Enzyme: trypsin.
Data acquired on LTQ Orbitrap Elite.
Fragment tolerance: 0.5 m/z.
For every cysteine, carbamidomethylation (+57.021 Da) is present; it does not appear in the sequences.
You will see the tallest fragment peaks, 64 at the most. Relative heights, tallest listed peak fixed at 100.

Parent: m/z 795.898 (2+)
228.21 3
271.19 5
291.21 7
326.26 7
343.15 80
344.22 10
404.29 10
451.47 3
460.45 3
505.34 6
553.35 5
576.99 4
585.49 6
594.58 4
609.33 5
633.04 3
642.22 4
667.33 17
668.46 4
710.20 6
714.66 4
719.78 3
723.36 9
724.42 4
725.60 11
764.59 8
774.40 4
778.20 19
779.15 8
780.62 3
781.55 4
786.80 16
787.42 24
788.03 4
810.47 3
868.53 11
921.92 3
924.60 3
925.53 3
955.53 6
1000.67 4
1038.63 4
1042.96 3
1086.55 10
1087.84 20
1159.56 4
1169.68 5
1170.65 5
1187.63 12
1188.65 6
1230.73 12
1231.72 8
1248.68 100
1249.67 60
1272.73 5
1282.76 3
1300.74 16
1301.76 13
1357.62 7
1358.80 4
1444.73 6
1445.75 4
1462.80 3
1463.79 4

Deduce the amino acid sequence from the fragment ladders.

With a charge of 2+, the precursor at m/z 795.898 amounts to 1589.781 Da as a neutral molecule.

y ladder from the C-terminus, baseline water + proton = 19.018:
y(n) 291.21: +272.19 = a stretch that the mass alone does not identify
y(n) 404.29: +113.08 = L/I
y(n) 505.34: +101.05 = T
y(n) 723.36: +218.02 = possibly A + F, or A + M(+15.99), or M + S
y(n) 810.47: +87.11 = S
y(n) 924.60: +114.13 = possibly N, or G + G
y(n) 1038.63: +114.03 = N
y(n) 1248.68: +210.05 = possibly L/I + P
From the last y ion to the whole peptide (MH+): 342.11 = possibly R + W

b series, N-terminal end first, starting from the mass of a proton (1.007):
b2 228.21: +227.20 = possibly A + R, or K/Q + V, or L/I + N
b3 343.15: +114.94 = D
b5 553.35: +210.20 = possibly L/I + P
b6 667.33: +113.98 = N
b7 724.42: +57.09 = G
b8 781.55: +57.13 = G
b9 868.53: +86.98 = S
b10 955.53: +87.00 = S
b11 1086.55: +131.02 = M
b12 1187.63: +101.08 = T
b13 1300.74: +113.11 = L/I
b14 1357.62: +56.88 = G
b15 1444.73: +87.11 = S
Whole peptide (MH+, less water) minus the last b ion: 128.05 = K/Q

Combined: (227.20 Da)D(210.20 Da)NGGSSMTLGS(K/Q). These steps give only the mass of each gap. Any L could be I.

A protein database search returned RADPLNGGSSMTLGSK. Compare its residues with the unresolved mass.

227.20 Da is RA, whose residues add up to 227.138.
210.20 Da is PL, whose residues add up to 210.137.
The whole peptide comes to 1589.783 Da, against 1589.781 measured.

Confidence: 0.99
Ion assignments:
| m/z | ion |
|---|---|
| 291.21 | y3 |
| 404.29 | y4 |
| 505.34 | y5 |
| 723.36 | y7 |
| 810.47 | y8 |
| 924.60 | y10 |
| 1038.63 | y11 |
| 1248.68 | y13 |
| 228.21 | b2 |
| 343.15 | b3 |
| 553.35 | b5 |
| 667.33 | b6 |
| 724.42 | b7 |
| 781.55 | b8 |
| 868.53 | b9 |
| 955.53 | b10 |
| 1086.55 | b11 |
| 1187.63 | b12 |
| 1300.74 | b13 |
| 1357.62 | b14 |
| 1444.73 | b15 |
| 1230.73 | y13-H2O |
| 326.26 | b3-NH3 |
| 1169.68 | b12-H2O |
| 1282.76 | b13-H2O |
| 1159.56 | a12 |
| 1272.73 | a13 |
| 786.80 | precursor-H2O^2 |
| 668.46 | b6+i |
| 1188.65 | b12+i |
| 1231.72 | y13-H2O+i |
| 1249.67 | y13+i |
| 1301.76 | b13+i |
| 1358.80 | b14+i |
| 1445.75 | b15+i |